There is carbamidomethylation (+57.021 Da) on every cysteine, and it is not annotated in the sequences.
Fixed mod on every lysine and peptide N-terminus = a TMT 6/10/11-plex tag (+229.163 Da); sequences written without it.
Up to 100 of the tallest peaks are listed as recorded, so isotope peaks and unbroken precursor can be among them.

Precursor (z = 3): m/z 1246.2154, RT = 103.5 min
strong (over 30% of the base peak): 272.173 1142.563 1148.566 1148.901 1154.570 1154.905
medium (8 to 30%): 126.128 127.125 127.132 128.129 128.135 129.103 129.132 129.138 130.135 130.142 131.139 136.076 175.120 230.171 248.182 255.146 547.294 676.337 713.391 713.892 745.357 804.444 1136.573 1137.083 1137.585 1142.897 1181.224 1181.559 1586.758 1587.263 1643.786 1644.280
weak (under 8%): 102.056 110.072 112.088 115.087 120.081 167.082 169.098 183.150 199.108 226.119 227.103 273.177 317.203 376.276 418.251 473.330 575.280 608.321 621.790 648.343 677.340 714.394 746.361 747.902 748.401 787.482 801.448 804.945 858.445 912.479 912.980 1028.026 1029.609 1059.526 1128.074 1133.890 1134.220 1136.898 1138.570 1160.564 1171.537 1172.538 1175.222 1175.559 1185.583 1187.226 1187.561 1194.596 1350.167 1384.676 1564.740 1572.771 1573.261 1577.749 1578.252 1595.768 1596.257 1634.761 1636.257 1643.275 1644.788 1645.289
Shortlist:
1) STEES[+79.9663]LS[+79.9663]EDAFTESELS[+79.9663]PIREELLSSEPR: moderate, 65%
2) STEESLS[+79.9663]EDAFT[+79.9663]ESELS[+79.9663]PIREELLSSEPR: very weak, 15%
3) STEESLS[+79.9663]EDAFTES[+79.9663]ELS[+79.9663]PIREELLSSEPR: very weak, 5%
These differ only in where the modification sits.
Source protein: Oxidation resistance protein 1 (Oxr1, Q4KMM3)
Assignments under the best match:
- 102.06: E immonium
- 112.09: R-NH3 immonium
- 120.08: F immonium
- 126.13: reporter ion
- 127.13: reporter ion
- 127.13: reporter ion
- 128.13: reporter ion
- 128.14: reporter ion
- 129.13: reporter ion
- 129.14: reporter ion
- 130.14: reporter ion
- 130.14: reporter ion
- 131.14: reporter ion
- 175.12: y1
- 230.17: whole tag
- 255.15: y2-NH3
- 272.17: y2
- 273.18: y2 M+1
- 317.20: b1
- 418.25: b2
- 547.29: b3
- 575.28: y5
- 608.32: y10^2
- 648.34: a4
- 676.34: b4
- 677.34: b4 M+1
- 713.39: y12^2
- 713.89: y12^2 M+1
- 714.39: y12^2 M+2
- 745.36: b5-H3PO4
- 746.36: b5-H3PO4 M+1
- 747.90: y13-H3PO4^2
- 748.40: y13-H3PO4^2 M+1
- 801.45: y7
- 804.44: y14-H3PO4^2
- 804.95: y14-H3PO4^2 M+1
- 858.45: b6-H3PO4
- 912.48: y8-H2O
- 1059.53: y9
- 1136.57: y20-H3PO4^2
- 1137.08: y20-H3PO4^2 M+1
- 1137.59: y20-H3PO4^2 M+2

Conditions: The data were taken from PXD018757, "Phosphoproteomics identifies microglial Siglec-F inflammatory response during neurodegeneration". Sample origin: Mus musculus. Conditions of this sample: method: TMT labelled, phosphopeptide enrichment, LC-MS/MS. The protease used was trypsin. Fragmentation was carried out by HCD.